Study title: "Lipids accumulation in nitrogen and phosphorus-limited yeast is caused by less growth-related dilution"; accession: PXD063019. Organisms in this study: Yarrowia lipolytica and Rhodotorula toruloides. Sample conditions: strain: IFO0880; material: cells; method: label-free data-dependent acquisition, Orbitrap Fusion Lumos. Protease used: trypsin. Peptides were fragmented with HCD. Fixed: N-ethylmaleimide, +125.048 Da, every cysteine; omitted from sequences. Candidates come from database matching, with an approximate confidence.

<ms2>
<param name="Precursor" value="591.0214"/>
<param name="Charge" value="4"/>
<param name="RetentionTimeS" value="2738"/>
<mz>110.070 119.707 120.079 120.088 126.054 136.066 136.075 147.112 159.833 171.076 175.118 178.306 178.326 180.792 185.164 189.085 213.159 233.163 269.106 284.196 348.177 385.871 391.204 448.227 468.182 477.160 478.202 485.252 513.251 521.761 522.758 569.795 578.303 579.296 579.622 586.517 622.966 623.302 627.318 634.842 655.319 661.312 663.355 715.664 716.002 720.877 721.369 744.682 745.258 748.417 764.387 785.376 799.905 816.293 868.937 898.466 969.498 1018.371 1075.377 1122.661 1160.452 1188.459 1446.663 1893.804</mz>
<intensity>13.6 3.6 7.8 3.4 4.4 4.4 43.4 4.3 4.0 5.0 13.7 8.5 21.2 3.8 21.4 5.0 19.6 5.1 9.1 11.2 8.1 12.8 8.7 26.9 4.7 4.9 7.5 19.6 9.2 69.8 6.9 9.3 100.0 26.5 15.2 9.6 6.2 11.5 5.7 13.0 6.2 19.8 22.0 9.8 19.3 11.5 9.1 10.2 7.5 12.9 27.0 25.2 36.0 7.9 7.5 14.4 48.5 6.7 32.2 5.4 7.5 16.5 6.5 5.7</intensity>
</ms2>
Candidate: ESYDMHASN(deam)GILFNHESPRR - 99%
Theoretical neutral mass: 2360.0604 Da
Precursor error: -1.6 ppm
Cleavages seen: 15 of 19
Observed mass: 2360.056 Da
Residues whose order the peaks leave open: H15-R19
Peaks accounted for: imm H at 110.07; imm F at 120.08; imm Y at 136.08; y1 at 175.12; a2 at 189.09; internal-MH at 269.11; internal-GIL at 284.20; y8 3+ at 348.18; y9 3+ at 385.87; y6 2+ at 391.20; y7 2+ at 448.23; internal-NHES at 468.18; b4-H2O at 477.16; y8-NH3 2+ at 513.25; y8 2+ at 521.76; y9-NH3 2+ at 569.80; y9 2+ at 578.30; y15 3+ at 579.30; precursor-H2O 4+ at 586.52; y16 3+ at 622.97; y16 3+ iso1 at 623.30; y5-NH3 at 627.32; y10 2+ at 634.84; y17 3+ at 661.31; y11 2+ at 663.36; y18 3+ at 715.66; y18 3+ iso1 at 716.00; y12 2+ at 720.88; y19 3+ at 744.68; b6-H2O at 745.26; y13 2+ at 764.39; y14 2+ at 799.91; b7-H2O at 816.29; b10-H2O at 1075.38; b11-H2O at 1188.46